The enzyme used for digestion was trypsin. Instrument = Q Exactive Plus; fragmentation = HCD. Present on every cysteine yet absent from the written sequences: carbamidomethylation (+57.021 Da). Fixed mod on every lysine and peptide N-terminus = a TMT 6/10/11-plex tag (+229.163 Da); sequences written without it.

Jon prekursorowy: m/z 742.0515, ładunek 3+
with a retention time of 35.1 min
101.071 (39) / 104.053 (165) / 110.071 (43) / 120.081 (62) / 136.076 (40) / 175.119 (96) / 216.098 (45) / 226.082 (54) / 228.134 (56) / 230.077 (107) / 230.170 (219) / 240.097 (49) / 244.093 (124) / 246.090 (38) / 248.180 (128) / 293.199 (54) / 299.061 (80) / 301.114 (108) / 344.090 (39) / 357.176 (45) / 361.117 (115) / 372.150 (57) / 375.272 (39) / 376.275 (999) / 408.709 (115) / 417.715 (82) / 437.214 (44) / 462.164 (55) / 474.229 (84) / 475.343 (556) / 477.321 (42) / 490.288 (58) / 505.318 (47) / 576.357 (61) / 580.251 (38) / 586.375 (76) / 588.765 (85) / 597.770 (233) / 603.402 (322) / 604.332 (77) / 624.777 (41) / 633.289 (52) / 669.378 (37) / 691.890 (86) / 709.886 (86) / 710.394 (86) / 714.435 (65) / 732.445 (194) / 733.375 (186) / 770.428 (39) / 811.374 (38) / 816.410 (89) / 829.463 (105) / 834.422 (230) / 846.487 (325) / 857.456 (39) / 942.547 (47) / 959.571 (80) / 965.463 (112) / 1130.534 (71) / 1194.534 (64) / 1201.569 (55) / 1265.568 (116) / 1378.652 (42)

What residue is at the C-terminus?
The residue is lysine (K).

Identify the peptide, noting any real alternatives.
#1 M(+15.99)LNETMNDALNEQVK (99%)

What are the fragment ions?
m/z 101.071: Imm-Q
m/z 104.053: Imm-M
m/z 216.098: internal-NE-CO
m/z 226.082: internal-NE-H2O
m/z 228.134: internal-LN
m/z 230.077: internal-ND
m/z 230.170: tag ion
m/z 244.093: internal-NE
m/z 246.090: internal-MN
m/z 301.114: internal-NDA
m/z 357.176: internal-LNE
m/z 361.117: internal-MND
m/z 372.150: internal-NEQ
m/z 376.275: y1
m/z 462.164: internal-TMND
m/z 475.343: y2
m/z 490.288: b2
m/z 586.375: y3-NH3
m/z 603.402: y3
m/z 604.332: b3
m/z 669.378: b4-CH4SO
m/z 714.435: y4-H2O
m/z 732.445: y4
m/z 733.375: b4
m/z 770.428: b5-CH4SO
m/z 816.410: b5-H2O
m/z 829.463: y5-NH3
m/z 834.422: b5
m/z 846.487: y5
m/z 942.547: y6-NH3
m/z 959.571: y6
m/z 965.463: b6
m/z 1130.534: b8-CH4SO
m/z 1194.534: b8
m/z 1201.569: b9-CH4SO
m/z 1265.568: b9
m/z 1378.652: b10